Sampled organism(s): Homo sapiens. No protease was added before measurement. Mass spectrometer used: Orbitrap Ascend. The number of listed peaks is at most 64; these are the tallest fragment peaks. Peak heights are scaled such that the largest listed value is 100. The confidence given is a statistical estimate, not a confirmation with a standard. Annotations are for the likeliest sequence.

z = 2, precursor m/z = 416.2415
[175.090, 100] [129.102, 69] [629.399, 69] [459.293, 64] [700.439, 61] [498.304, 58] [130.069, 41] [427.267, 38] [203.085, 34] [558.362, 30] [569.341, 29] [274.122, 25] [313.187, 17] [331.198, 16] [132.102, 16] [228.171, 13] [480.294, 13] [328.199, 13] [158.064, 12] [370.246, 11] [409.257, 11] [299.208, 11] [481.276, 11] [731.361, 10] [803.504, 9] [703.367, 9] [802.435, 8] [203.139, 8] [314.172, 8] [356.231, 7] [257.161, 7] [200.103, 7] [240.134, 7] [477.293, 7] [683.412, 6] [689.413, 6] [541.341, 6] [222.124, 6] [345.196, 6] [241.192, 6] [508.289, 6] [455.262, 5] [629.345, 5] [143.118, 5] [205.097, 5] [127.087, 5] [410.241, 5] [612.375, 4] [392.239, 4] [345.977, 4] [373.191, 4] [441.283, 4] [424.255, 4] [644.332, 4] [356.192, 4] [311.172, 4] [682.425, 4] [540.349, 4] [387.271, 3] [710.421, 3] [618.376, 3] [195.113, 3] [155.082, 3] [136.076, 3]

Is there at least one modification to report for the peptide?
No, there is none to report.

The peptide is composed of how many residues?
8 residues in total.

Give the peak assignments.
y1 132.102 | y2 203.139 | y3 331.198 | y4 459.293 | y5 558.362 | y6 629.399 | y7 700.439 | b2 203.085 | b3 274.122 | b4 373.191 | b6 629.345 | y3-H2O 313.187 | y3-NH3 314.172 | y4-H2O 441.283 | y6-NH3 612.375 | y7-NH3 683.412 | a2 175.090 | a4 345.196 | QA internal 200.103 | VK internal 228.171 | KQ internal 257.161 | AVK internal 299.208 | KQA internal 328.199 | VKQ internal 356.231 | AAVK internal 370.246 | AVKQ internal 427.267

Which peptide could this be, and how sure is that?
MAAVKQAL
Reliability: high
Could also be: none in contention